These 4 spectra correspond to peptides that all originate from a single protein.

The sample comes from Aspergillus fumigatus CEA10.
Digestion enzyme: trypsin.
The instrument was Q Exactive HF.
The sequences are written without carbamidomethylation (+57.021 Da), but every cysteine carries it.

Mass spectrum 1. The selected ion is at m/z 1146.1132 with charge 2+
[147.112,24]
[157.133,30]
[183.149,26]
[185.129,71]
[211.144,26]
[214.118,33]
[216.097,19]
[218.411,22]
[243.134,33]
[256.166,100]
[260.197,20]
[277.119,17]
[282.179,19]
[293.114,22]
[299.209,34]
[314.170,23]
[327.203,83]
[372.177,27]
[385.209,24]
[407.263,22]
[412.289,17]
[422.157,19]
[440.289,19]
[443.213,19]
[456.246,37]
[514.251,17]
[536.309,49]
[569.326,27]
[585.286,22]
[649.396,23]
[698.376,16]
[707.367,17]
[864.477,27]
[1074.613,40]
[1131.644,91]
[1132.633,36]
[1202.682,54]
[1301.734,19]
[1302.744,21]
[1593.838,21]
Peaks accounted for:
* 147.11 = y1
* 157.13 = a2
* 183.15 = int PI-CO
* 185.13 = b2
* 211.14 = int PI
* 214.12 = int AAA
* 216.10 = int TN
* 243.13 = int LE
* 256.17 = b3
* 260.20 = y2
* 277.12 = int EF
* 293.11 = int EY
* 299.21 = a4
* 314.17 = int ALE
* 327.20 = b4
* 372.18 = int LEE
* 385.21 = int AALE
* 407.26 = y3
* 412.29 = a5
* 422.16 = int EEY
* 440.29 = b5
* 443.21 = int ALEE
* 536.31 = y4
* 569.33 = b6
* 649.40 = y5
* 698.38 = b7
* 864.48 = y7
* 1074.61 = y9
* 1131.64 = y10
* 1202.68 = y11
* 1301.73 = y12
* 1302.74 = y12 isotope
* 1593.84 = y14
Assignment: LAAALEEYEVAGPITNIEFIK [confident, 99%]

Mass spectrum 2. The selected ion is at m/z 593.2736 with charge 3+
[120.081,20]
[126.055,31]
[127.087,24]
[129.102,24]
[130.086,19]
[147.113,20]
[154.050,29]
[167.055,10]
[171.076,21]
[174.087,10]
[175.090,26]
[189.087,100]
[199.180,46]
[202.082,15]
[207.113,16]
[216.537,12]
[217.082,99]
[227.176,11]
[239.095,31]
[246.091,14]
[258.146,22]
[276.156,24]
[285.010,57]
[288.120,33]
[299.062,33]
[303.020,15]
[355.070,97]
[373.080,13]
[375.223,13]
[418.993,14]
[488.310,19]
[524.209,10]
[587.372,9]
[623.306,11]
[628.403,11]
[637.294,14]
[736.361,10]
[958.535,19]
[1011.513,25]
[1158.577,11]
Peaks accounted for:
* 120.08 = imm. F
* 129.10 = y1-H2O
* 130.09 = y1-NH3
* 147.11 = y1
* 174.09 = int NS-CO
* 189.09 = a2
* 202.08 = int NS
* 217.08 = b2
* 246.09 = int MN
* 258.15 = y2-H2O
* 276.16 = y2
* 288.12 = b3
* 375.22 = y3
* 488.31 = y4
* 587.37 = y5
* 623.31 = y11++
* 1011.51 = y9
* 1158.58 = y10
Assignment: SEAMNSFGDDHVLVEK [confident, 99%]

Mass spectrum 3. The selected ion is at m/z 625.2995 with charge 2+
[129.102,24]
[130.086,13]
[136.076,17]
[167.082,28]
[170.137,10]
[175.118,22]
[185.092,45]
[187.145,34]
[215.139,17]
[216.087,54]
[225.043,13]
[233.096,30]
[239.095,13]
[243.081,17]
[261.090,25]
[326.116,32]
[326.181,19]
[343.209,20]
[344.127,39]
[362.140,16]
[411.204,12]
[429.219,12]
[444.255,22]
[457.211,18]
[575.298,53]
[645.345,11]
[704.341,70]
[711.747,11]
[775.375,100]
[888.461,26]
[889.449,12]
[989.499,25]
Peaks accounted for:
* 175.12 = y1
* 187.15 = int TL-CO
* 215.14 = int TL
* 233.10 = a2
* 243.08 = b2-H2O
* 261.09 = b2
* 326.18 = y3-NH3
* 343.21 = y3
* 344.13 = b3-H2O
* 362.14 = b3
* 444.26 = y4
* 457.21 = b4-H2O
* 575.30 = y5
* 704.34 = y6
* 775.38 = y7
* 888.46 = y8
* 989.50 = y9
Assignment: EMTLAEMTPAR [confident, 99%]

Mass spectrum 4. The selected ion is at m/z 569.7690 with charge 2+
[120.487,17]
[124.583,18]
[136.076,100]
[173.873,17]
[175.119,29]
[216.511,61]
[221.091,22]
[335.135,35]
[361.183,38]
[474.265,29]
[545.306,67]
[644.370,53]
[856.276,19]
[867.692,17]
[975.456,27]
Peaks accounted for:
* 136.08 = imm. Y
* 175.12 = y1
* 221.09 = b2
* 335.14 = b3
* 361.18 = y3
* 474.27 = y4
* 545.31 = y5
* 644.37 = y6
* 975.46 = y9
Assignment: YGNCVALGER [confident, 99%]

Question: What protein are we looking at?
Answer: 3-methylcrotonyl-CoA carboxylase subunit alpha (MccA) (KXV57_004123, A0A9P8NIW8).

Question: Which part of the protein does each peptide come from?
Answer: SEAMNSFGDDHVLVEK (219-234), YGNCVALGER (251-260), LAAALEEYEVAGPITNIEFIK (442-462), EMTLAEMTPAR (535-545).

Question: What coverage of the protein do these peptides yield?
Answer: They cover 58 of 1044 residues (6%).